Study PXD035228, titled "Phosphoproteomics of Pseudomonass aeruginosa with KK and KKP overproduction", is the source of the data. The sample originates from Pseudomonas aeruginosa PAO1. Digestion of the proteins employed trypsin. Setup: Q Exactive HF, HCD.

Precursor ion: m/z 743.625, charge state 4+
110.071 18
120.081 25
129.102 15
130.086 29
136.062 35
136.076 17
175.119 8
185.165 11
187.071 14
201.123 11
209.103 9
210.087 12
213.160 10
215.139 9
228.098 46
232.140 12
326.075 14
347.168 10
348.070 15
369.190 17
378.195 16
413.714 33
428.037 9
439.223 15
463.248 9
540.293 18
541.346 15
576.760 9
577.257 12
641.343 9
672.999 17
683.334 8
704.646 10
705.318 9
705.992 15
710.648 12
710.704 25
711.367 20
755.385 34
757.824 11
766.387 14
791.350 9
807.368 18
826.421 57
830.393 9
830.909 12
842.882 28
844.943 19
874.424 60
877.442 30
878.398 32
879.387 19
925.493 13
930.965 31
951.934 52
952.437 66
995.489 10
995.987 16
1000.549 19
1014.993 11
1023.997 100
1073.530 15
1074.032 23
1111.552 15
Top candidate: HALAFTNAVGEISEAEGHHPGLLTEWGK, probability 90%
Modified residues: none
Monoisotopic mass: 2970.4624 Da
Intensity explained: 50%
Bonds covered: 12 of 27
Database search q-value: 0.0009
Observed mass: 2970.471 Da
Peak assignments: Imm-H 110.07, Imm-F 120.08, y_1-H2O 129.10, y_1-NH3 130.09, internal-GE 187.07, internal-IS 201.12, b_2 209.10, internal-LT 215.14, b_7-H2O^2 369.19, b_7^2 378.20, b_8^2 413.71, b_9^2 463.25, b_5 540.29, b_6 641.34, b_7 755.39, y_14^2 766.39, b_8 826.42, y_15^2 830.91, y_16^2 874.42, b_9 925.49, y_17^2 930.97, y_18^2 995.49, y_18^2+i 995.99, y_9 1000.55, y_19-H2O^2 1014.99, y_19^2 1024.00, y_20^2 1073.53, y_20^2+i 1074.03, b_11 1111.55